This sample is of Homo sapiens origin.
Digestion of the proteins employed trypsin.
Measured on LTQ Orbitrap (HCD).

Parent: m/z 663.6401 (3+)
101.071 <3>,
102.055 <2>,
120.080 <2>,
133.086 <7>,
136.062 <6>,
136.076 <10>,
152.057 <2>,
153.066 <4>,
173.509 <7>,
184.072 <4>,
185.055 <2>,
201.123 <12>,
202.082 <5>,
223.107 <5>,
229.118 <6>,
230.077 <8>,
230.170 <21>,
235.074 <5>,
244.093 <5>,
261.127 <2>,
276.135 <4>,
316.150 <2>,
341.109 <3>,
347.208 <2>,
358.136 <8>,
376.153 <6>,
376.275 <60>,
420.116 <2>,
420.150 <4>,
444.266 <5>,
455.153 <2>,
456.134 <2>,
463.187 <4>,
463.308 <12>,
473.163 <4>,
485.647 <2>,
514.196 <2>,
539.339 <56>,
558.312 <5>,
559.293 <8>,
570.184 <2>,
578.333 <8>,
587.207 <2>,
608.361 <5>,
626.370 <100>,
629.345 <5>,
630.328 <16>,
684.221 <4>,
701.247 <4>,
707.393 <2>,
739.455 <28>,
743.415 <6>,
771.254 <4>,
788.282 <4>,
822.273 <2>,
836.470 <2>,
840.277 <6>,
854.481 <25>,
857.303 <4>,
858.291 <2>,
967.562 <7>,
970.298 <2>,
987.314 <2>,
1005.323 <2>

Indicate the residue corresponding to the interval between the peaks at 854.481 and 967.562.
The residue matching the gap of 113.081 is leucine or isoleucine (L/I), residue mass 113.084.

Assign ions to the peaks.
mz,ion
101.071,immonium Q
136.076,immonium Y
201.123,IS internal
202.082,a2
229.118,ID internal
230.077,b2
230.170,intact tag
235.074,SM(+15.99) internal
244.093,DQ internal
261.127,M(+15.99)I internal
316.150,DIS internal
341.109,b3-NH3
358.136,b3
376.153,M(+15.99)ID internal
376.275,y1
455.153,b4-H2O
456.134,b4-NH3
463.187,SM(+15.99)ID internal
473.163,b4
539.339,y2
570.184,b5-NH3
587.207,b5
608.361,y3-H2O
626.370,y3
684.221,b6-NH3
701.247,b6
739.455,y4
771.254,b7-NH3
788.282,b7
836.470,y5-H2O
854.481,y5
857.303,b8-H2O
858.291,b8-NH3
967.562,y6
1005.323,b9-NH3

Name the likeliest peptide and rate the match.
#1 NDQDNNSSM(+15.99)IDISYK(+229.16) 0.99